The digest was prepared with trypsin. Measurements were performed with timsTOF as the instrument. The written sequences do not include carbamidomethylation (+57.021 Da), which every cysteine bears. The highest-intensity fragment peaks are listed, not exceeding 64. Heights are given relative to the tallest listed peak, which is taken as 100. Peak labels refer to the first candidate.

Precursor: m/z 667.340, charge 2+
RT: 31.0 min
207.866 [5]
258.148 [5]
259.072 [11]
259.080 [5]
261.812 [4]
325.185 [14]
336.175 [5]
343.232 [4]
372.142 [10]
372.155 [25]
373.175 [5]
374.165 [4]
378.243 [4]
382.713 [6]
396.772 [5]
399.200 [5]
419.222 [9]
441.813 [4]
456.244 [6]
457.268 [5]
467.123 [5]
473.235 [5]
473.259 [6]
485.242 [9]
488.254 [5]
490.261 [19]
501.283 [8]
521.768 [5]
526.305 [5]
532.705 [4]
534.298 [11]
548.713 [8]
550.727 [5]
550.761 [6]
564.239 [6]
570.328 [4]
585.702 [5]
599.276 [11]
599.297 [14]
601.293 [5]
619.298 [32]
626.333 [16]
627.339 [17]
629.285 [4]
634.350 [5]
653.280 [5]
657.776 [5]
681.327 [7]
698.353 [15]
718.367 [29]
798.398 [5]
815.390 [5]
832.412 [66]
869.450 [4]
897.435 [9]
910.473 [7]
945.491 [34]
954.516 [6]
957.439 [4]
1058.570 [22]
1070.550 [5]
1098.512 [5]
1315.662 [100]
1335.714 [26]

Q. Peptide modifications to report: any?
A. Yes, modified as follows: oxidation on M2.

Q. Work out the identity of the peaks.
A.
m/z 419.222: y4
m/z 490.261: y5 +A
m/z 619.298: y6 +E
m/z 718.367: y7 +V
m/z 832.412: y8 +N
m/z 945.491: y9 +L
m/z 1058.570: y10 +L
m/z 473.235: y5-NH3
m/z 601.293: y6-H2O
m/z 815.390: y8-NH3
m/z 259.072: b2-NH3
m/z 325.185: b3-CH4SO
m/z 372.155: b3-NH3
m/z 485.242: b4-NH3
m/z 599.276: b5-NH3
m/z 698.353: b6-NH3
m/z 897.435: b8-H2O
m/z 1098.512: b10-H2O
m/z 456.244: LNVE internal

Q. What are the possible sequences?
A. QM(ox)LLNVEANSAK
Confidence: very high

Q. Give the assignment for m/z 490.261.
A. The signal at m/z 490.261 is annotated y5: the last 5 residues (ANSAK), charge 1+.